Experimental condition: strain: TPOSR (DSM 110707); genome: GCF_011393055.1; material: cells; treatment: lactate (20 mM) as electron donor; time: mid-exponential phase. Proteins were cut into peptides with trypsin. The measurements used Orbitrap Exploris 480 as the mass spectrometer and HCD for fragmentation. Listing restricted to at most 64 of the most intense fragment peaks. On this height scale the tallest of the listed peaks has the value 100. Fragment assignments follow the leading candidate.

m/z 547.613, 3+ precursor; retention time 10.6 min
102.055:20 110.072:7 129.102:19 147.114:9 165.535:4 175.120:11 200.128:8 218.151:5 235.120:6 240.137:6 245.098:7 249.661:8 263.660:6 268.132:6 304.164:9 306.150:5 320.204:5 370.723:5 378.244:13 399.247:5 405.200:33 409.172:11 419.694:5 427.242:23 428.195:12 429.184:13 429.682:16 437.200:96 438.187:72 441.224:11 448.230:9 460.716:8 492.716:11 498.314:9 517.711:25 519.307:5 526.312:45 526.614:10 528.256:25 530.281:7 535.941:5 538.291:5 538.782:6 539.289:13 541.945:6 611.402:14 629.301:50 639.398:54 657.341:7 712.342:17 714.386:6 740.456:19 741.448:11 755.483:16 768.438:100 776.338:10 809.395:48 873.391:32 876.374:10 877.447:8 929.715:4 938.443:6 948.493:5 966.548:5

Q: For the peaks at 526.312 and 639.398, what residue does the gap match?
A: The gap is 113.086, which matches leucine or isoleucine (L/I), residue mass 113.084.

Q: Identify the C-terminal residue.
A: Arginine, written R.

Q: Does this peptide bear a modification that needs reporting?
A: Yes. Modification entry: oxidation on M9.

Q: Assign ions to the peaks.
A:
768.44 → b7
437.20 → y7 2+
639.40 → b6
629.30 → y5
809.40 → y7-CH4SO
526.31 → b5
405.20 → y7-CH4SO 2+
873.39 → y7
528.26 → y4
427.24 → b4
102.06 → Imm-E
712.34 → y6-CH4SO
611.40 → a6
428.20 → y7-H2O 2+
441.22 → y3
492.72 → y8-H2O 2+
175.12 → y1
776.34 → y6
498.31 → a5
304.16 → y2
245.10 → int PM(+15.99)
110.07 → Imm-H
657.34 → y11 2+
541.95 → parent-NH3 3+
263.66 → b5 2+
938.44 → y8-CH4SO
399.25 → a4
306.15 → y5-H2O 2+
320.20 → b6 2+

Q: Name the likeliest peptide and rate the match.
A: GRNVVLEPM(+15.99)TSHER (firm)